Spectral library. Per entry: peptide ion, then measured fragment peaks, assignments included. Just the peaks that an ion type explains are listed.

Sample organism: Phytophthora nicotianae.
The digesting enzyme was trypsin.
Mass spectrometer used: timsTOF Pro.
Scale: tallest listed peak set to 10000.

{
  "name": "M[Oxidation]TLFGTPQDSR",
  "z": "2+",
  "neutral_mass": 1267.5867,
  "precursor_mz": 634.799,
  "peaks": [[1121.571,434,"y(10)"],[1103.569,495,"y(10)-H2O"],[1020.531,3713,"y(9)"],[1007.473,760,"b(9)"],[907.429,10000,"y(8)"],[889.415,388,"y(8)-H2O"],[760.360,7188,"y(7)"],[703.343,898,"y(6)"],[649.295,552,"b(6)-H2O"],[625.809,955,"p-H2O++"],[602.294,5986,"y(5)"],[548.250,1084,"b(5)-H2O"],[362.170,488,"b(3)"]]
}
Match confidence: 98%